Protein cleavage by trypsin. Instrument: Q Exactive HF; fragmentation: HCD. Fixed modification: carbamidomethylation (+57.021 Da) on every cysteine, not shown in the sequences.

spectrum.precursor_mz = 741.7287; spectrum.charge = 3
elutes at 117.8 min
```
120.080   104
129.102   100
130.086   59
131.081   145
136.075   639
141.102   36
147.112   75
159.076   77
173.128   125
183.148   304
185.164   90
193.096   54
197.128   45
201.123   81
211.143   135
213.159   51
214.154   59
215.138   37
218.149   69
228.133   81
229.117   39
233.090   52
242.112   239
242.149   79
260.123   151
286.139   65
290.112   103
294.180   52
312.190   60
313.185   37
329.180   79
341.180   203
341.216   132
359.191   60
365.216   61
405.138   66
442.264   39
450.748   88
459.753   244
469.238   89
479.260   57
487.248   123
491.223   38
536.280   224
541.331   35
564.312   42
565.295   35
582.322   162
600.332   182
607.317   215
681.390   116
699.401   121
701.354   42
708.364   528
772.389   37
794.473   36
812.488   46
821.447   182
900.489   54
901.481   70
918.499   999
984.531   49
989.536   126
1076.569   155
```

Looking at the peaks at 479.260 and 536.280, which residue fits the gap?
The two peaks differ by 57.020; this matches glycine (G), residue mass 57.021.

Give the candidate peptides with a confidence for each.
  SATVQIVIDGYSAPLTAGNFAK: 0.99

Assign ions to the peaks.
120.080 = immonium F, 129.102 = y1-H2O, 130.086 = y1-NH3, 131.081 = a2, 136.075 = immonium Y, 147.112 = y1, 159.076 = b2, 183.148 = PL-CO internal, 185.164 = IV-CO internal, 197.128 = LT-H2O internal, 201.123 = y2-NH3, 211.143 = PL internal, 213.159 = IV internal, 214.154 = QI-CO internal, 215.138 = LT internal, 218.149 = y2, 228.133 = VQ internal, 229.117 = ID internal, 242.112 = b3-H2O, 242.149 = QI internal, 260.123 = b3, 286.139 = IDG internal, 294.180 = PLT-H2O internal, 312.190 = PLT internal, 329.180 = TVQ internal, 341.180 = b4-H2O, 341.216 = VQI internal, 359.191 = b4, 365.216 = y3, 442.264 = TVQI internal, 450.748 = y9-H2O^2, 459.753 = y9^2, 469.238 = b5-H2O, 479.260 = y4, 487.248 = b5, 536.280 = y5, 582.322 = b6-H2O, 600.332 = b6, 607.317 = y6, 681.390 = b7-H2O, 699.401 = b7, 708.364 = y7, 794.473 = b8-H2O, 812.488 = b8, 821.447 = y8, 900.489 = y9-H2O, 901.481 = y9-NH3, 918.499 = y9, 984.531 = b10, 989.536 = y10, 1076.569 = y11